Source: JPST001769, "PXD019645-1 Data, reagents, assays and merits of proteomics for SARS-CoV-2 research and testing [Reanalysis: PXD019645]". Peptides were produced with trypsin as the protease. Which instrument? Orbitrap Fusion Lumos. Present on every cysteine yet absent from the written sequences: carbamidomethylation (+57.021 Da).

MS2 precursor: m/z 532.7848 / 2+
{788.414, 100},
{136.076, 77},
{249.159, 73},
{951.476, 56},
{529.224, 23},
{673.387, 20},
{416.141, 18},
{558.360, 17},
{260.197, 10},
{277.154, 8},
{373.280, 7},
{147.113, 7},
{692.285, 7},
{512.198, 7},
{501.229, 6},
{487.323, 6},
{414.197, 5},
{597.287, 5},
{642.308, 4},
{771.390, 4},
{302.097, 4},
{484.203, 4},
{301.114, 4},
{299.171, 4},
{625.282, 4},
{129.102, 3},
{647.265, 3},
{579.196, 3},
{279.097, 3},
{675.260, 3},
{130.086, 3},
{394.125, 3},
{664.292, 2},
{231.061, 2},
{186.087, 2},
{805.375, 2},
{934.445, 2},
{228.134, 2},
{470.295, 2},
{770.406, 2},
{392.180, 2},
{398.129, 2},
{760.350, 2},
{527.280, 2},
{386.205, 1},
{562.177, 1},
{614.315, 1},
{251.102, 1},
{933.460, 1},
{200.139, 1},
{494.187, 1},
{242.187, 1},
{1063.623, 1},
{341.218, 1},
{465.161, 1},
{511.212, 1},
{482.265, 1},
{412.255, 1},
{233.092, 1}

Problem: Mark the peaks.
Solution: y(1)-H2O = 129.102; y(1)-NH3 = 130.086; imm(Y) = 136.076; y(1) = 147.113; y(2)-H2O = 242.187; a(2) = 251.102; y(2) = 260.197; b(2) = 279.097; DAD internal = 302.097; INL internal = 341.218; y(3) = 373.280; ADIN internal = 414.197; b(4) = 465.161; y(4)-NH3 = 470.295; y(4) = 487.323; a(6) = 664.292; b(6)-NH3 = 675.260; b(6) = 692.285; b(7) = 805.375

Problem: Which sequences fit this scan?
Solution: YDADINLLK (confident, 98%)

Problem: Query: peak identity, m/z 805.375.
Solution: Identity of m/z 805.375: b(7) - the first 7 residues (YDADINL), charge 1+.

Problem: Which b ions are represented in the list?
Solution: b2, b4, b6 and b7.

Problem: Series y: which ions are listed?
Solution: y1, y2, y3 and y4.